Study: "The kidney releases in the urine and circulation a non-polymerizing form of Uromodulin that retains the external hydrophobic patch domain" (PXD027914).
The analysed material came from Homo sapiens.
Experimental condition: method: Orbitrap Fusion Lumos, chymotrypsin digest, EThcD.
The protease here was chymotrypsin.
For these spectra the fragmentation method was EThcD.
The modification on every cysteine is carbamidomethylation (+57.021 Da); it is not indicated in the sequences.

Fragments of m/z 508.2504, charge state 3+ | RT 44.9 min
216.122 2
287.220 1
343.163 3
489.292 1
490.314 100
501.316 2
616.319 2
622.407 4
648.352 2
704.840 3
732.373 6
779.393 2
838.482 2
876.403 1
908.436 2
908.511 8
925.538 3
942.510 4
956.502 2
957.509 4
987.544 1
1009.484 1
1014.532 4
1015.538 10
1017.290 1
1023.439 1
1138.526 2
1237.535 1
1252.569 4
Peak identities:
m/z 1138.526: y9
m/z 616.319: z5
m/z 876.403: z7
m/z 1023.439: z8
m/z 1237.535: z10
m/z 287.220: c2
m/z 501.316: c4
m/z 648.352: c5
m/z 779.393: c6
m/z 908.436: c7
m/z 1009.484: c8
m/z 1252.569: c10
m/z 704.840: c11²⁺
Call: RLDVM[Oxidation]METENRL
Conf.: fairly confident
Modified residues: oxidation on M5
Chemical formula: C61H107N19O22S2
Theoretical neutral mass: 1521.7279 Da
Error: +0.9 ppm
Bond coverage: 9 of 11
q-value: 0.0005
Protein match: Lysosomal alpha-glucosidase (GAA, P10253)
Location: 168-179
Taxon: Homo sapiens
Neutral mass: 1521.729 Da
Stretches of unproven order: R1-L2, E9-N10